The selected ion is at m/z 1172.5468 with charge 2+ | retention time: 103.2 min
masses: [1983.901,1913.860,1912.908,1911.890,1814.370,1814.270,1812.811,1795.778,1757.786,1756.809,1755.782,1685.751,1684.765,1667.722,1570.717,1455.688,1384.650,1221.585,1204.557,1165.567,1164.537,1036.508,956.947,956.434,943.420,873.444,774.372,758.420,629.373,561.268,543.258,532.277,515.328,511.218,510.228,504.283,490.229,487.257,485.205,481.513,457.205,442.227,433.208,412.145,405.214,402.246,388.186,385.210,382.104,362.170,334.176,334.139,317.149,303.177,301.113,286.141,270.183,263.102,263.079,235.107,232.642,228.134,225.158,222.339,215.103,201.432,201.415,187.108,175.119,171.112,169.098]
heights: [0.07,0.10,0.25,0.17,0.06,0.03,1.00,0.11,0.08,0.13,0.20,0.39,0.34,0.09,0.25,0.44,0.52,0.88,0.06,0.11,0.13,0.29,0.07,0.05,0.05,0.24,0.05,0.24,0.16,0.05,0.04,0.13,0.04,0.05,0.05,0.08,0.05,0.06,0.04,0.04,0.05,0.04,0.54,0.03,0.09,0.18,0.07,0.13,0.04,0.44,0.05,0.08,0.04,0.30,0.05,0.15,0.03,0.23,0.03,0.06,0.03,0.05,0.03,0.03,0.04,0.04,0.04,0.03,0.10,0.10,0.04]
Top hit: no peptide assigned
Precursor neutral mass: 2343.079 Da

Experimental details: Proteolysis: trypsin. Fragmentation: HCD; instrument: Q Exactive.